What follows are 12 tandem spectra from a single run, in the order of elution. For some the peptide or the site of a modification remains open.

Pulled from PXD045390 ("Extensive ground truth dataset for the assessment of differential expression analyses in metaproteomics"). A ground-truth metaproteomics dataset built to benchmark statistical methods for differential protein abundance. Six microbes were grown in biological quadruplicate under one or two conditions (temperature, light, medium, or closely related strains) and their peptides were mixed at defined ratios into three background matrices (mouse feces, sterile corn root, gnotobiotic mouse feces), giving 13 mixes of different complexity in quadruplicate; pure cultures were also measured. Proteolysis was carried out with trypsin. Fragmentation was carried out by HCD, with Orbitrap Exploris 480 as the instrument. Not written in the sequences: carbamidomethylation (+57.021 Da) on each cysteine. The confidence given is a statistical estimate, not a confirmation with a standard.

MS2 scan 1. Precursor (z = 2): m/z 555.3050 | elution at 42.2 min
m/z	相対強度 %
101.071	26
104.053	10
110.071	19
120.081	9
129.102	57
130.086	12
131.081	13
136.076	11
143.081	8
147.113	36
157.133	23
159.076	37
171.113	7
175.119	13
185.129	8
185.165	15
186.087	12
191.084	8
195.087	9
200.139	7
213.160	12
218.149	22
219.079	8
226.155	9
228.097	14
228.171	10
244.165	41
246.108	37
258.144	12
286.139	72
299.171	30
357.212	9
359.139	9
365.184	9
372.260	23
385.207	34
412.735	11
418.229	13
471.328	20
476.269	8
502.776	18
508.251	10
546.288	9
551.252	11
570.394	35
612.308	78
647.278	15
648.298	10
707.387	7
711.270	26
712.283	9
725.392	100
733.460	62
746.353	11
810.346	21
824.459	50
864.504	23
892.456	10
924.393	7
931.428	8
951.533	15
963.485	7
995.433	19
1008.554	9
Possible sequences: {"TGSMYVVKPK": "99%"}
Chemical formula: C50H84N12O14S
Precursor neutral mass: 1108.595 Da
What each peak is: 147.113 (y1) | 244.165 (y2) | 372.260 (y3) | 471.328 (y4) | 570.394 (y5) | 733.460 (y6) | 864.504 (y7) | 951.533 (y8) | 476.269 (y8^2) | 1008.554 (y9) | 159.076 (b2) | 246.108 (b3) | 129.102 (y1-18) | 130.086 (y1-17) | 226.155 (y2-18) | 228.097 (b3-18) | 359.139 (b4-18) | 131.081 (a2) | 104.053 (imm. M) | 136.076 (imm. Y)
Further peaks fit a co-eluting peptide: IGQVCADAM(ox)K, charge 2, m/z 554.76; its peaks: 171.113 (b2) | 299.171 (b3) | 365.184 (y3) | 551.252 (y5) | 810.346 (y7)

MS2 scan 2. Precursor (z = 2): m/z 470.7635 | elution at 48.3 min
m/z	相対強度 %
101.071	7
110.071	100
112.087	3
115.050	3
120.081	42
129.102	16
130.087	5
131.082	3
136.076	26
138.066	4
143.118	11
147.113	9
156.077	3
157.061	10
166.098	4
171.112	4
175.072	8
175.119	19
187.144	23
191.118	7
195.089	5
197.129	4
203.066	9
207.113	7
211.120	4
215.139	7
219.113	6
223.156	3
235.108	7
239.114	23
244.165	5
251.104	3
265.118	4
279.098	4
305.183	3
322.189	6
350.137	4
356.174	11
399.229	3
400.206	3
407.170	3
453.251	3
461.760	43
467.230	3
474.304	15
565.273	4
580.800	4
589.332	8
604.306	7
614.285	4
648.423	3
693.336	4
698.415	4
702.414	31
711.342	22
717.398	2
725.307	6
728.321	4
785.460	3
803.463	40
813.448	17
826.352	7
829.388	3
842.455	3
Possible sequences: {"HTLDSLVR": "99%"}
Chemical formula: C40H69N13O13
Precursor neutral mass: 939.512 Da
What each peak is: 175.119 (y1) | 474.304 (y4) | 589.332 (y5) | 702.414 (y6) | 803.463 (y7) | 239.114 (b2) | 467.230 (b4) | 785.460 (y7-18) | 211.120 (a2) | 461.760 (precursor-18^2) | 175.072 (DS-28 internal) | 187.144 (TL-28 internal) | 197.129 (TL-18 internal) | 203.066 (DS internal) | 215.139 (TL internal) | 110.071 (imm. H) | 112.087 (imm. R-17)

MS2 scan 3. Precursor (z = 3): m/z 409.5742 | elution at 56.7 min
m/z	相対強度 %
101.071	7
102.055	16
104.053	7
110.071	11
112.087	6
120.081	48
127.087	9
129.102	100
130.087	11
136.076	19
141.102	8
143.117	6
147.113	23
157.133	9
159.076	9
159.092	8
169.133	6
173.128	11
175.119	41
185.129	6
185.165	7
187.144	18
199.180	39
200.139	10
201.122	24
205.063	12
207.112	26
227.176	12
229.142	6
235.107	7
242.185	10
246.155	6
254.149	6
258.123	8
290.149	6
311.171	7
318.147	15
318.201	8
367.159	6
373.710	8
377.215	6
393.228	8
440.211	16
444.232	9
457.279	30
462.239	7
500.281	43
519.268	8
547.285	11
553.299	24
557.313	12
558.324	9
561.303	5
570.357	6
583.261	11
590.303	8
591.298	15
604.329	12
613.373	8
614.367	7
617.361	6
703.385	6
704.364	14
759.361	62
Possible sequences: {"ILLKPDGTVDR": "99%"}
Chemical formula: C54H95N15O17
Precursor neutral mass: 1225.701 Da
What each peak is: 175.119 (y1) | 290.149 (y2) | 547.285 (y5) | 759.361 (y7) | 444.232 (y8^2) | 557.313 (y10^2) | 227.176 (b2) | 199.180 (a2) | 112.087 (imm. R-17)

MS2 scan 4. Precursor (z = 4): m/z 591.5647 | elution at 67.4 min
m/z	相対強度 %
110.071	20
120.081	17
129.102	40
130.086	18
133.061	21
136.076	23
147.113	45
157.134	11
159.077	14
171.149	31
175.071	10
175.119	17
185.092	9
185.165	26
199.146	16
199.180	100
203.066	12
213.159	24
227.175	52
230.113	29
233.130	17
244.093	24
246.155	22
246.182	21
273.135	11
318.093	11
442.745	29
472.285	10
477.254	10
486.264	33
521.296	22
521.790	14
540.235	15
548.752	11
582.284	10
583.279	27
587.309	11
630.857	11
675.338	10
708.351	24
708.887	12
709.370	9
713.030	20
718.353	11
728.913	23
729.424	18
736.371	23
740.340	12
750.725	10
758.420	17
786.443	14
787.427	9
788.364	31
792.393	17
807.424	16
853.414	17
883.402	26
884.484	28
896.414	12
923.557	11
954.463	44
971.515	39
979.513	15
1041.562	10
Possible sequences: {"ILIDASHANSGKDPM(ox)NQPLVVK": "90%"}
Chemical formula: C102H171N29O33S
Precursor neutral mass: 2362.230 Da
What each peak is: 147.113 (y1) | 246.182 (y2) | 1041.562 (y9) | 521.296 (y9^2) | 807.424 (y15^2) | 675.338 (y19^3) | 713.030 (y20^3) | 750.725 (y21^3) | 227.175 (b2) | 129.102 (y1-18) | 130.086 (y1-17) | 896.414 (b17-17^2) | 199.180 (a2) | 587.309 (precursor-17^4) | 110.071 (imm. H)
Further peaks fit a co-eluting peptide: LVSPTVDPVTR, charge 2, m/z 592.34; its peaks: 175.119 (y1) | 213.159 (b2) | 472.285 (y4) | 787.427 (y7) | 884.484 (y8) | 971.515 (y9)

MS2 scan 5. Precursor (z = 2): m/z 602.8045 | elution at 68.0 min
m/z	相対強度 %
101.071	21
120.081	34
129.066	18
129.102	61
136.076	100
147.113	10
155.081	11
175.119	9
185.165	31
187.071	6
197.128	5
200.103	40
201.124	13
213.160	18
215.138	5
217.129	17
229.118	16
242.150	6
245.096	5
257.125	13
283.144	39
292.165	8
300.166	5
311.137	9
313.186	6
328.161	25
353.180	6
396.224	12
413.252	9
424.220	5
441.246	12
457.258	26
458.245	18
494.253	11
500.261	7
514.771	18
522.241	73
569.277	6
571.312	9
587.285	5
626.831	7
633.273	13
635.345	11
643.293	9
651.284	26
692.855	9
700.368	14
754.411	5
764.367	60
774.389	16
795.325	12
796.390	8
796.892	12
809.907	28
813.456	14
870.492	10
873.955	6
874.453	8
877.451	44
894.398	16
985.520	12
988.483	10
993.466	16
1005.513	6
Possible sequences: {"AGAQLLEPMM(ox)K": "55%", "AGAQLLEPM(ox)MK": "40%"}
Positional isomers that this scan does not fully resolve.
Precursor neutral mass: 1203.594 Da
What each peak is (best match): 147.113 (y1) | 522.241 (y4) | 651.284 (y5) | 764.367 (y6) | 877.451 (y7) | 1005.513 (y8) | 129.066 (b2) | 200.103 (b3) | 328.161 (b4) | 441.246 (b5) | 129.102 (y1-18) | 458.245 (y4-64) | 587.285 (y5-64) | 633.273 (y5-18) | 700.368 (y6-64) | 813.456 (y7-64) | 988.483 (y8-17) | 494.253 (y8-18^2) | 311.137 (b4-17) | 424.220 (b5-17) | 101.071 (a2) | 300.166 (a4) | 413.252 (a5) | 257.125 (GAQ internal) | 313.186 (AQL internal)

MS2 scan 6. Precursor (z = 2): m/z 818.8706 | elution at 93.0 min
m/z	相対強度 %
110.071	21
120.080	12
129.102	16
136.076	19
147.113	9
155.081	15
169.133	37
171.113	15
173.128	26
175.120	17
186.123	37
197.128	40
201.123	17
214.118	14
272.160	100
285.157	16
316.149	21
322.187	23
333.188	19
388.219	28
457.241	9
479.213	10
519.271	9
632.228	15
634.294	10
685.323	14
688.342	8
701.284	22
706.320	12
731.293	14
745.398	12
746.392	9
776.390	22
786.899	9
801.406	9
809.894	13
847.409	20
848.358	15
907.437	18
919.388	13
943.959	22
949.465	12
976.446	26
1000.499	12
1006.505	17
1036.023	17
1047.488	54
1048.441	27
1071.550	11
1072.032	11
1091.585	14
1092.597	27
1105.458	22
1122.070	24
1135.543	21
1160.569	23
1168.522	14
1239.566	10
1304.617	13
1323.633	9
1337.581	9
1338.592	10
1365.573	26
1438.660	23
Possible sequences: {"GYHDEVFAEGPYPVG": "90%"}
Chemical formula: C76H101N17O24
Precursor neutral mass: 1635.727 Da
What each peak is: 272.160 (y3) | 701.284 (b6) | 848.358 (b7) | 919.388 (b8) | 1048.441 (b9) | 1105.458 (b10) | 1365.573 (b12) | 1337.581 (a12) | 457.241 (PYPV internal) | 110.071 (imm. H) | 120.080 (imm. F) | 136.076 (imm. Y) | 1338.592 (a12 13C)

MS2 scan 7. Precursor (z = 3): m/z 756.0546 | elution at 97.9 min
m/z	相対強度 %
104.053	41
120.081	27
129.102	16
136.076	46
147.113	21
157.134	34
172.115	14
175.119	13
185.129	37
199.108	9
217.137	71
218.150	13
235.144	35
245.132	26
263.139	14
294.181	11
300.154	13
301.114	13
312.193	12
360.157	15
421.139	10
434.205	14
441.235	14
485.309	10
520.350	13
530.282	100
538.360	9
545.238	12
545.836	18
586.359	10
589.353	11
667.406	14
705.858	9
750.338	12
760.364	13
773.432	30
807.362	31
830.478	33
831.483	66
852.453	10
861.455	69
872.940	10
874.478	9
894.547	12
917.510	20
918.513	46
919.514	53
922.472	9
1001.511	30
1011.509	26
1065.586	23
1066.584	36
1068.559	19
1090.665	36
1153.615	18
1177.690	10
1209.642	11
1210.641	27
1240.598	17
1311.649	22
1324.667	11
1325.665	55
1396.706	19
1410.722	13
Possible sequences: {"MLDGQPTIVAGDGHTPWTLTR": "90%"}
Chemical formula: C99H156N28O31S
Protein: RNA binding protein (RL3032, Q1MEV4)
Position in protein: 196-216
Taxon: Rhizobium johnstonii
Precursor neutral mass: 2265.142 Da
What each peak is: 175.119 (y1) | 773.432 (y6) | 874.478 (y7) | 1068.559 (y9) | 1240.598 (y11) | 1311.649 (y12) | 1410.722 (y13) | 705.858 (y13^2) | 861.455 (y16^2) | 1011.509 (y19^2) | 245.132 (b2) | 360.157 (b3) | 545.238 (b5) | 852.453 (y16-18^2) | 217.137 (a2) | 294.181 (PTI-18 internal) | 301.114 (DGQ internal) | 312.193 (PTI internal) | 104.053 (imm. M)

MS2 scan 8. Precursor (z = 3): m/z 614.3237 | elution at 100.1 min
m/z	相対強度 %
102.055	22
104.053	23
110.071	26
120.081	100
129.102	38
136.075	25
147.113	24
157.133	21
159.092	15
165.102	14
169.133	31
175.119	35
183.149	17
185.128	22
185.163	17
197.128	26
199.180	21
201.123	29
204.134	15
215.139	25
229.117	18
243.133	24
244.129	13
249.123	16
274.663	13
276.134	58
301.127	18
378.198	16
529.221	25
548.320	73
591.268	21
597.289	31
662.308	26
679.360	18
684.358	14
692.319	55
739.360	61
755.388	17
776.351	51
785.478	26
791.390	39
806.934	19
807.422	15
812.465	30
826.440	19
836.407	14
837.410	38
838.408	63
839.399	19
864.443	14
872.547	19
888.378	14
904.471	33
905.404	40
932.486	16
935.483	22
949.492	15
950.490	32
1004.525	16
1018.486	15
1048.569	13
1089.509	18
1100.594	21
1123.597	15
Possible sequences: {"LDGFATLYQDKLESLK": "90%"}
Chemical formula: C84H133N19O27
Precursor neutral mass: 1839.949 Da
What each peak is: 147.113 (y1) | 1123.597 (y9) | 806.934 (y14^2) | 864.443 (y15^2) | 229.117 (b2) | 791.390 (b14^2) | 129.102 (y1-18) | 739.360 (b13-17^2) | 201.123 (a2) | 276.134 (GFA internal) | 102.055 (imm. E) | 120.081 (imm. F) | 136.075 (imm. Y)
Further peaks fit a co-eluting peptide: IEAGAELAALENGSDLDR, charge 3, m/z 615.30; its peaks: 175.119 (y1) | 243.133 (b2) | 662.308 (y6) | 684.358 (b7) | 755.388 (b8) | 776.351 (y7) | 1089.509 (y10)

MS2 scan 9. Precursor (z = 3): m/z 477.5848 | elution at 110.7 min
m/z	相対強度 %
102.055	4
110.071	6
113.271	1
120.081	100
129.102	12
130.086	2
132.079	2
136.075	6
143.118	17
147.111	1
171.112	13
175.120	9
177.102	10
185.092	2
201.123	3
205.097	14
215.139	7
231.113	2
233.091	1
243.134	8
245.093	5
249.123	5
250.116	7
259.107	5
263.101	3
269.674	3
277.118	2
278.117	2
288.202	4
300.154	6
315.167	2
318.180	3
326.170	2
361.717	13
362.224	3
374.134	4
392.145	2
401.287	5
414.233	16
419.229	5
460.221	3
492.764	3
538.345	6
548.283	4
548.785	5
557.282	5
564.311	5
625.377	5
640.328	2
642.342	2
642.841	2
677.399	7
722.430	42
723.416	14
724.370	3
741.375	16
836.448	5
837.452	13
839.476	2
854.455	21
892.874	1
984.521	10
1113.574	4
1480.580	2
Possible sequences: {"FGLEFDPSHLIR": "99%"}
Chemical formula: C67H99N17O18
Precursor neutral mass: 1429.733 Da
What each peak is: 175.120 (y1) | 288.202 (y2) | 401.287 (y3) | 538.345 (y4) | 269.674 (y4^2) | 625.377 (y5) | 722.430 (y6) | 361.717 (y6^2) | 837.452 (y7) | 419.229 (y7^2) | 984.521 (y8) | 492.764 (y8^2) | 1113.574 (y9) | 557.282 (y9^2) | 642.342 (y11^2) | 205.097 (b2) | 318.180 (b3) | 548.283 (y9-18^2) | 177.102 (a2) | 143.118 (GL-28 internal) | 171.112 (GL internal) | 185.092 (PS internal) | 215.139 (LE-28 internal) | 243.134 (LE internal) | 249.123 (EF-28 internal) | 259.107 (EF-18 internal) | 263.101 (FD internal) | 277.118 (EF internal) | 300.154 (GLE internal) | 374.134 (EFD-18 internal) | 392.145 (EFD internal) | 102.055 (imm. E) | 110.071 (imm. H) | 120.081 (imm. F) | 548.785 (y9-18^2 13C) | 642.841 (y11^2 13C)

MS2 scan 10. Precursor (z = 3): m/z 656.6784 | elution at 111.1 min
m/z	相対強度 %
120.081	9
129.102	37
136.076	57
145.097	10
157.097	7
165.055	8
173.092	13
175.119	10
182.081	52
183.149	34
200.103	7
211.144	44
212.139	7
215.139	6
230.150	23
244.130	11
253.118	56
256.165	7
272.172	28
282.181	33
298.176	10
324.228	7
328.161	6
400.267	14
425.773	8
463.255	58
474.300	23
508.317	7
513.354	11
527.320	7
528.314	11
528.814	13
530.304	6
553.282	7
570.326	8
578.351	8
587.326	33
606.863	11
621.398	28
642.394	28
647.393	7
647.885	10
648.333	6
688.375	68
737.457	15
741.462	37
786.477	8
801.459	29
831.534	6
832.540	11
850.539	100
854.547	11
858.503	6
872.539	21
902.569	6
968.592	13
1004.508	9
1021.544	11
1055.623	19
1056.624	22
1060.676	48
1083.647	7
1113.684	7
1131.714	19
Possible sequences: {"TAAFLLSDGAGYITGQNIR": "99%"}
Chemical formula: C87H138N24O28
Precursor neutral mass: 1967.013 Da
What each peak is: 175.119 (y1) | 530.304 (y4) | 587.326 (y5) | 688.375 (y6) | 801.459 (y7) | 1021.544 (y9) | 173.092 (b2) | 244.130 (b3) | 1004.508 (b11) | 145.097 (a2) | 120.081 (imm. F) | 136.076 (imm. Y)

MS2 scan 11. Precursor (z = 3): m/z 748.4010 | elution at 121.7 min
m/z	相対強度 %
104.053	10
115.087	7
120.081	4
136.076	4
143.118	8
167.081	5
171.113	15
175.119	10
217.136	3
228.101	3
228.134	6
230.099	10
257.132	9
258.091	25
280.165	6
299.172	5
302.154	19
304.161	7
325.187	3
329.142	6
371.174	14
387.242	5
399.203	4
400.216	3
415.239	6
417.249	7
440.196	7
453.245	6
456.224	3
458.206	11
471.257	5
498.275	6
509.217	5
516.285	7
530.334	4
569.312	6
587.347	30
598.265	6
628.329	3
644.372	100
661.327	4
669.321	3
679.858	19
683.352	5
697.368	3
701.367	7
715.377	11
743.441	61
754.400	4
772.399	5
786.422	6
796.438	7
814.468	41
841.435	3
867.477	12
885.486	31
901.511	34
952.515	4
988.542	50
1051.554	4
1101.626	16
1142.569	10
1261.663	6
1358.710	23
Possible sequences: {"VAMLTAGGLAPCLSSAVGGLIER": "99%"}
Chemical formula: C96H167N27O30S2
Precursor neutral mass: 2242.181 Da
What each peak is: 175.119 (y1) | 304.161 (y2) | 417.249 (y3) | 530.334 (y4) | 587.347 (y5) | 644.372 (y6) | 743.441 (y7) | 901.511 (y9) | 988.542 (y10) | 1101.626 (y11) | 1261.663 (y12) | 1358.710 (y13) | 679.858 (y13^2) | 715.377 (y14^2) | 171.113 (b2) | 302.154 (b3) | 415.239 (b4) | 516.285 (b5) | 701.367 (b8) | 885.486 (b10) | 1142.569 (b12) | 400.216 (y3-17) | 498.275 (b5-18) | 569.312 (b6-18) | 683.352 (b8-18) | 796.438 (b9-18) | 867.477 (b10-18) | 143.118 (a2) | 387.242 (a4) | 228.134 (GGL internal) | 258.091 (PC internal) | 299.172 (AGGL internal) | 371.174 (PCL internal) | 458.206 (PCLS internal) | 104.053 (imm. M)

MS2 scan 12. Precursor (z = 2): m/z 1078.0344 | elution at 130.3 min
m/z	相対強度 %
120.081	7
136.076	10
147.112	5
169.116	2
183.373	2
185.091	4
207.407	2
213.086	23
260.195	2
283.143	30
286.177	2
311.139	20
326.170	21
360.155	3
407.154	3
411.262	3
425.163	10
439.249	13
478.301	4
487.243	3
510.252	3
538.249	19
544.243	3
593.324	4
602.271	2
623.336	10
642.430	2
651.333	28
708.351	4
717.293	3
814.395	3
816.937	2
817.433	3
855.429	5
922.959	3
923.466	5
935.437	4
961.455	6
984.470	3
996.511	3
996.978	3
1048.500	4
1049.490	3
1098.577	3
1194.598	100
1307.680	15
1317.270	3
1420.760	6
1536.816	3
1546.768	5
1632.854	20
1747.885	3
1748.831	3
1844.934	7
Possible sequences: {"YFPDPDLLPLEFDDAFIK": "99%"}
Chemical formula: C105H147N19O30
Precursor neutral mass: 2154.054 Da
What each peak is: 147.112 (y1) | 260.195 (y2) | 478.301 (y4) | 593.324 (y5) | 708.351 (y6) | 855.429 (y7) | 984.470 (y8) | 1194.598 (y10) | 1307.680 (y11) | 1420.760 (y12) | 1632.854 (y14) | 816.937 (y14^2) | 1747.885 (y15) | 1844.934 (y16) | 922.959 (y16^2) | 996.511 (y17^2) | 311.139 (b2) | 961.455 (b8) | 1748.831 (b15) | 602.271 (b5-18) | 717.293 (b6-18) | 283.143 (a2) | 185.091 (PD-28 internal) | 213.086 (PD internal) | 326.170 (PDL internal) | 360.155 (FPD internal) | 425.163 (PDPD internal) | 538.249 (PDPDL internal) | 651.333 (PDPDLL internal) | 120.081 (imm. F) | 136.076 (imm. Y) | 817.433 (y14^2 13C) | 923.466 (y16^2 13C)